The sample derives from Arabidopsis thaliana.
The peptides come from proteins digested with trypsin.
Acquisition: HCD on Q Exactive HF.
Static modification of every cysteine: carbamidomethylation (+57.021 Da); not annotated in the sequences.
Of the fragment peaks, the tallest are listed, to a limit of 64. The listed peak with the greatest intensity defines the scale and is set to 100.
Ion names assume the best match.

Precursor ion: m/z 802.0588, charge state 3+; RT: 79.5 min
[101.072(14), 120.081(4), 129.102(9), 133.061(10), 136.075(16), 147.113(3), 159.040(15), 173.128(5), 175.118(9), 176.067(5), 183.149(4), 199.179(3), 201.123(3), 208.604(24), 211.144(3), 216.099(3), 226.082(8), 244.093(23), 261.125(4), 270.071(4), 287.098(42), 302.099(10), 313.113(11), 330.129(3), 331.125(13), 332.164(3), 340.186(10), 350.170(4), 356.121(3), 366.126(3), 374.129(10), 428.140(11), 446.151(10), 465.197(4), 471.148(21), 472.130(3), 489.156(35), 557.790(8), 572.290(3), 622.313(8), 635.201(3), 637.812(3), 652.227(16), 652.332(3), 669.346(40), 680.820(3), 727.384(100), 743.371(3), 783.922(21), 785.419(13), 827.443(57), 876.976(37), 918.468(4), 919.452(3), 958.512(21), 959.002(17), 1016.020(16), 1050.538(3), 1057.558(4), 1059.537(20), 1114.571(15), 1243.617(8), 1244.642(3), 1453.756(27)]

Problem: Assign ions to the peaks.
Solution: 175.118 y_1 +R | 572.290 y_4 +PHY | 669.346 y_5 +P | 1057.558 y_8 +PYK | 1114.571 y_9 +G | 557.790 y_9²⁺ | 1243.617 y_10 +E | 622.313 y_10²⁺ | 1453.756 y_12 +PI | 727.384 y_12²⁺ | 783.922 y_13²⁺ +I | 827.443 y_14²⁺ +S | 876.976 y_15²⁺ +V | 958.512 y_16²⁺ +Y | 1016.020 y_17²⁺ +D | 1059.537 y_18²⁺ +S | 159.040 b_1 +[+43.0058]-D | 287.098 b_2 +Q | 374.129 b_3 +S | 489.156 b_4 +D | 652.227 b_5 +Y | 1050.538 y_18-H2O²⁺ | 270.071 b_2-NH3 | 356.121 b_3-H2O | 471.148 b_4-H2O | 472.130 b_4-NH3 | 635.201 b_5-NH3 | 173.128 int SI-CO | 183.149 int IP-CO | 201.123 int SI | 211.144 int IP | 216.099 int QS | 261.125 int PY | 313.113 int QSD-H2O | 331.125 int QSD | 340.186 int PIE | 350.170 int YVS | 366.126 int SDY | 465.197 int SDYV | 101.072 Imm-Q | 136.075 Imm-Y

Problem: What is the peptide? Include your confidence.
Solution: [+43.0058]-DQSDYVSIPIEGPYKPPHYR
ID confidence: fairly high

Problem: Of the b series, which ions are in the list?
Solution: b1, b2, b3, b4 and b5.

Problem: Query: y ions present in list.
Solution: y1, y4, y5, y8, y9, y10, y12, y13, y14, y15, y16, y17 and y18.

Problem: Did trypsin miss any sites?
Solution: Missed sites: 0.

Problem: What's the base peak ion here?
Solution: Ion: y_12²⁺. m/z: 727.384. Corresponds to the last 12 residues (PIEGPYKPPHYR), charge 2+.